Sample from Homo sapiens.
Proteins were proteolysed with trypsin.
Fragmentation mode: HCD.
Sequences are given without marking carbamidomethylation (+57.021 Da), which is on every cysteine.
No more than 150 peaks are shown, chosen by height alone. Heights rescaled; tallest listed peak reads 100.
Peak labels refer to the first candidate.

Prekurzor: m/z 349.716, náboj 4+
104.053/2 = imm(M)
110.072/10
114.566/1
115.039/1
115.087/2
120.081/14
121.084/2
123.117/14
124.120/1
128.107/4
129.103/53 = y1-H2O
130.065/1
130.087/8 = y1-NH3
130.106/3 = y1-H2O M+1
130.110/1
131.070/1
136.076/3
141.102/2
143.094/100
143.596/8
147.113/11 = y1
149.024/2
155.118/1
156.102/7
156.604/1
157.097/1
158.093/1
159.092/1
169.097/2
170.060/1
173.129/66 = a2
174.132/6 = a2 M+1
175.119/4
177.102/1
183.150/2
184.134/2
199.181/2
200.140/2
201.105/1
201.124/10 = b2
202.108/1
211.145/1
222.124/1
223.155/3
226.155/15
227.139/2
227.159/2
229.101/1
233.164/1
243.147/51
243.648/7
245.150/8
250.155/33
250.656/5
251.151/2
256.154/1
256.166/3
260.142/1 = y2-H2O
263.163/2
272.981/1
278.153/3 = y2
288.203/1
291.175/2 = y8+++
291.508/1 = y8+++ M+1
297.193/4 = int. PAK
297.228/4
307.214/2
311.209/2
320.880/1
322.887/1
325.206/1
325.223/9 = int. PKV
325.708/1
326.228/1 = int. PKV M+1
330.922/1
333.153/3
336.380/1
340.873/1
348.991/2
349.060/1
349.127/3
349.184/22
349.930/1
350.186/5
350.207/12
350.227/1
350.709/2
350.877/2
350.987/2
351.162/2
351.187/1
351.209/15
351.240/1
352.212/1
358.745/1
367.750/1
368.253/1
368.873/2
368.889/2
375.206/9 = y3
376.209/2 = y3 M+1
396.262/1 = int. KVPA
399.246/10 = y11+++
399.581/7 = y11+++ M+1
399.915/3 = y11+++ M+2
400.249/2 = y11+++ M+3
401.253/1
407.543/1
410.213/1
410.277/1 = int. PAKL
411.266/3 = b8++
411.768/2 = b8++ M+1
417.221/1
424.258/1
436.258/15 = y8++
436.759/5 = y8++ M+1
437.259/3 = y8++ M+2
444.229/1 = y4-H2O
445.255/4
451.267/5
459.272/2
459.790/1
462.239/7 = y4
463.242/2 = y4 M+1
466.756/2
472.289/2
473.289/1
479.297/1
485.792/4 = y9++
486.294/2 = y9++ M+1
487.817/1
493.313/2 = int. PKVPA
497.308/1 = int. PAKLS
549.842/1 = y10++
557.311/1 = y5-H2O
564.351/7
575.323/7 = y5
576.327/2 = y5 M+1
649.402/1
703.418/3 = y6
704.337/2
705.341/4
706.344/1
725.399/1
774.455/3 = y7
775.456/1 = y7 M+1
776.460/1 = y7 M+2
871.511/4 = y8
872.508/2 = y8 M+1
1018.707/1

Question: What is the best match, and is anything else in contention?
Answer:
* SLPKVPAKLSPMK: secure, 99%

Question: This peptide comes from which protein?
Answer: Nuclear pore complex protein Nup214 (NUP214, P35658), residues 931 to 943.

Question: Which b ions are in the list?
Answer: b2 and b8.

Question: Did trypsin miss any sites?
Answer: Uncut after K4 and K8; total 2.